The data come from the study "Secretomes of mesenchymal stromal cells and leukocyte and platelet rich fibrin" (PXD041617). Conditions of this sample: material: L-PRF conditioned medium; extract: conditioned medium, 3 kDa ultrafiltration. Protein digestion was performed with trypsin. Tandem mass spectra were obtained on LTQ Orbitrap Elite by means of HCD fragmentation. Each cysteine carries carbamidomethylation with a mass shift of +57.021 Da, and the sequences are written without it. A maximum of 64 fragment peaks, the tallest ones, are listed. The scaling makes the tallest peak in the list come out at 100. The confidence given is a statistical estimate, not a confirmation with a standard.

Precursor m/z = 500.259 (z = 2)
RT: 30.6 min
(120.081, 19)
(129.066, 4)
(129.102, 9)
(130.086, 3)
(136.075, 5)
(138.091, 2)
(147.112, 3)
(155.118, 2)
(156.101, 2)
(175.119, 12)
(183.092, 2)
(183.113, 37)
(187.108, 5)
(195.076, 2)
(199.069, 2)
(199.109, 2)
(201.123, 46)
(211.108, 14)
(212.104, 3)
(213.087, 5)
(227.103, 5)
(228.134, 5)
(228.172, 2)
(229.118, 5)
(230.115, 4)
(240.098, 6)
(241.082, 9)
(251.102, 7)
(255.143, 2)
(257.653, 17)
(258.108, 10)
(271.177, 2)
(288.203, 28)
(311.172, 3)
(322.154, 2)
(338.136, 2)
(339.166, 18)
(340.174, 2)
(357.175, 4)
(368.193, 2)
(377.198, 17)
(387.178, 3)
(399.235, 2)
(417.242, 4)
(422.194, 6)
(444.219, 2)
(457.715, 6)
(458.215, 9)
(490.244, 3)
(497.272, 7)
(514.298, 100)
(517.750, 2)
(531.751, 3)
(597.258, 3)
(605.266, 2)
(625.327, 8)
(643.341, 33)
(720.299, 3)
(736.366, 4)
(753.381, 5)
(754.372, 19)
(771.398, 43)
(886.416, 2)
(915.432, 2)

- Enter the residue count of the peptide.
  Residue count: 8.

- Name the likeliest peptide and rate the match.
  {"EVQEPELR": 0.99}

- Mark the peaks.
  {"y1": 175.119, "int(EP-28)": 199.109, "a2": 201.123, "b2-18": 211.108, "int(EP)": 227.103, "int(VQ)": 228.134, "b2": 229.118, "int(QE-28)": 230.115, "int(QE-18)": 240.098, "y4^2+": 257.653, "int(QE)": 258.108, "y2-17": 271.177, "y2": 288.203, "b3-18": 339.166, "b3": 357.175, "y6-18^2+": 377.198, "y3-18": 399.235, "y3": 417.242, "y4-17": 497.272, "y4": 514.298, "y5-18": 625.327, "y5": 643.341, "y6-18": 753.381, "y6-17": 754.372, "y6": 771.398}

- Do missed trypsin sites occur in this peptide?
  Missed cleavages: none.